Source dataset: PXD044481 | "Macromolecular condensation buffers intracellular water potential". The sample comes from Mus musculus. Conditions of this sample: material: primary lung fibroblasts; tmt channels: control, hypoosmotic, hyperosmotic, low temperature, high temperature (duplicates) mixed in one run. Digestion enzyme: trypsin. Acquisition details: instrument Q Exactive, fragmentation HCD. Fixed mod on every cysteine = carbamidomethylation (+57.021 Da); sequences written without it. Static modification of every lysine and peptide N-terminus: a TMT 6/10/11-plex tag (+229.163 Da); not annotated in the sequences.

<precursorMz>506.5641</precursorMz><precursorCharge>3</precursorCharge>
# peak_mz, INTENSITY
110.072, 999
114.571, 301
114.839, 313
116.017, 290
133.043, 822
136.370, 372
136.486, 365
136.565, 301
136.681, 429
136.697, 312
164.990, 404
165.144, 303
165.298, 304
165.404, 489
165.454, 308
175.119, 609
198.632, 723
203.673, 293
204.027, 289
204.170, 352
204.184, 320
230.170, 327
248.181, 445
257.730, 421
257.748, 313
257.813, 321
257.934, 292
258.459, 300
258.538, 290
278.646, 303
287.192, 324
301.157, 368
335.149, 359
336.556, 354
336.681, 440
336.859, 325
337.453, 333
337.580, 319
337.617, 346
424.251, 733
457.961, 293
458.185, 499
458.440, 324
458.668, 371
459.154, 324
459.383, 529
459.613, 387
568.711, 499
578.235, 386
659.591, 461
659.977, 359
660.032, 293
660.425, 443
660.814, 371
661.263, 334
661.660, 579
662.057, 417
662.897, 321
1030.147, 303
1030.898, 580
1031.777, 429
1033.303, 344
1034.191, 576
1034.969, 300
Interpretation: GHCQDINECR [very likely, 90%]
Modified residues: only the fixed ones | Calculated mass: 1516.6714 Da | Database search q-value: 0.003 | Source protein: Latent-transforming growth factor beta-binding protein 2 (Ltbp2, O08999) | Taxon: Mus musculus | Precursor neutral mass: 1516.670 Da | Residues the ladder does not order: C3-I6, N7-E8
Annotation:
mz,ion
110.072,H immonium
133.043,C(cam) immonium
175.119,y1
230.170,tag ion
287.192,b1
335.149,y2
424.251,b2
578.235,y4